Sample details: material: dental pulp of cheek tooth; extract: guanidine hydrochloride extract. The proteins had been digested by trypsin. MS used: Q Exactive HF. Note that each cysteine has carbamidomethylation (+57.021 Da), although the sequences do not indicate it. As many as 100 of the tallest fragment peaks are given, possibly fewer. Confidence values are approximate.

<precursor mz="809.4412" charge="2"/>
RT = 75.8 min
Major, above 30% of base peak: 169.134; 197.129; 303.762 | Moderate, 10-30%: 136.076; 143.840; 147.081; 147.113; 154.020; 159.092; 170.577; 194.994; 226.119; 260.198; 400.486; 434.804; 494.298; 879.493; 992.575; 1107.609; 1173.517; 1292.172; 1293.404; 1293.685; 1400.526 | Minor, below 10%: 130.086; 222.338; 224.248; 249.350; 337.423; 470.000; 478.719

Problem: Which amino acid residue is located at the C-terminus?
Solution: Residue: lysine (K).

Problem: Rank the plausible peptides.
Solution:
- GAPVWDLGNTLSFLK (very strong)

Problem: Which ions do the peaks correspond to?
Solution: y1-NH3 = 130.086, y1 = 147.113, imm. W = 159.092, b3 = 226.119, y2 = 260.198, y4 = 494.298, y8 = 879.493, y9 = 992.575, y10 = 1107.609, y11 = 1293.685